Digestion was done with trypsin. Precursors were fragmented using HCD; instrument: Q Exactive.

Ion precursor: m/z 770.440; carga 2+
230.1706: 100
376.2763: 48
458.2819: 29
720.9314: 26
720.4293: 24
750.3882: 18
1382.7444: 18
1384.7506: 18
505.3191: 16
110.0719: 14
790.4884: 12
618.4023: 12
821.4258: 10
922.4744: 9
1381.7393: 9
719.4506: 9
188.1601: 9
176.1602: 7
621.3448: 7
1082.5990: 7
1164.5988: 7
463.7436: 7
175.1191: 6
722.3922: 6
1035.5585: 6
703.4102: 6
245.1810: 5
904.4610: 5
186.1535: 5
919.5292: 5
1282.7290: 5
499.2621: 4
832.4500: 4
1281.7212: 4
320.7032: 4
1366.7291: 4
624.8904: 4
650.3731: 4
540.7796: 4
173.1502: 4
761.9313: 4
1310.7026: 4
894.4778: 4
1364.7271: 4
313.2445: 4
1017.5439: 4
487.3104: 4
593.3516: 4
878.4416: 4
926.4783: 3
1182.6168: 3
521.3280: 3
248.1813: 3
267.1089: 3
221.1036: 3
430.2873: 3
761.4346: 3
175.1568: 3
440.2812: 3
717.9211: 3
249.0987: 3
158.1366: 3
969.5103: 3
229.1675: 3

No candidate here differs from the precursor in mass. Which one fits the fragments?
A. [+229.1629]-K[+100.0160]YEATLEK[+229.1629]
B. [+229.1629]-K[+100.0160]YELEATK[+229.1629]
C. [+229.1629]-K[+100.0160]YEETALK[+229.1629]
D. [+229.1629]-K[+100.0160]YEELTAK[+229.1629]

Candidate A: [+229.1629]-K[+100.0160]YEATLEK[+229.1629]. Matched b and y fragment ions: 14 for A, 8 for B, 8 for C and 8 for D.

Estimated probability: 90%
Annotation:
- y1 +K[+229.1629], 376.28
- y2 +E, 505.32
- y3 +L, 618.40
- y4 +T, 719.45
- y5 +A, 790.49
- y6 +E, 919.53
- y7 +Y, 1082.60
- b1 +[+229.1629]-K[+100.0160], 458.28
- b2 +Y, 621.34
- b3 +E, 750.39
- b4 +A, 821.43
- b5 +T, 922.47
- b6 +L, 1035.56
- b7 +E, 1164.60
- y2-H2O, 487.31
- b5-H2O, 904.46
- b6-H2O, 1017.54
- a1, 430.29
- a2, 593.35
- a3, 722.39
- a5, 894.48
- parent-H2O++, 761.43
- parent-NH3++, 761.93
- whole tag, 230.17